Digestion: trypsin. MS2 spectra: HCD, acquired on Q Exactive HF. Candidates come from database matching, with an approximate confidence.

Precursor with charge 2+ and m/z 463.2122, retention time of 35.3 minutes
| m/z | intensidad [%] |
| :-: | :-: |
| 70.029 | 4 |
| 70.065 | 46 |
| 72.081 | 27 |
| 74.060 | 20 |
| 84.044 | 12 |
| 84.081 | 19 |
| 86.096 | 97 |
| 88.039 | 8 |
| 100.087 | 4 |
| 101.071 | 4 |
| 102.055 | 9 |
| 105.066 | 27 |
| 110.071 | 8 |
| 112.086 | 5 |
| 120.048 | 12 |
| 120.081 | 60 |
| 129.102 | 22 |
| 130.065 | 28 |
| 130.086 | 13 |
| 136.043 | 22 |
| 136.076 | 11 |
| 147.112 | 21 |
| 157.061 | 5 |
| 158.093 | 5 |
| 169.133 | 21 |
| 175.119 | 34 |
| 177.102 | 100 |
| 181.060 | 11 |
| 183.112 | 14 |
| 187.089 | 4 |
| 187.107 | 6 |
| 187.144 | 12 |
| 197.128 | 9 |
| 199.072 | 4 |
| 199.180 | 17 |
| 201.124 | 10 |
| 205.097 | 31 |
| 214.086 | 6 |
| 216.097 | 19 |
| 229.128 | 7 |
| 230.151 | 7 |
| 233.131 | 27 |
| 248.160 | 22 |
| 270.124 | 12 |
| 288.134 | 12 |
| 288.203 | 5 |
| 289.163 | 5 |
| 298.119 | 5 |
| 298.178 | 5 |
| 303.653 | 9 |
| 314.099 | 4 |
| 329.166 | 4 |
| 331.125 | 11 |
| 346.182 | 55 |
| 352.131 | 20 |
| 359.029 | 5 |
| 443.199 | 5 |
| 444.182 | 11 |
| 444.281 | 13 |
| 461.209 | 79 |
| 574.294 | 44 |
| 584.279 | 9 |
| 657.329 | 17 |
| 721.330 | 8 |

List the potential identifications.
GFM[Oxidation]IN[Deamidated]GNR
Match confidence: 99%
Alternatives: none found

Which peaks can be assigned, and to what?
imm(L/I) (86.096) | imm(R-NH3) (112.086) | imm(F) (120.081) | y1-NH3 (158.093) | y1 (175.119) | a2 (177.102) | b2-H2O (187.089) | b2 (205.097) | b3-CH4SO (288.134) | y2 (289.163) | y3 (346.182) | b3 (352.131) | y4-H2O (443.199) | y4-NH3 (444.182) | y4 (461.209) | y5 (574.294) | y6-CH4SO (657.329) | y6 (721.330)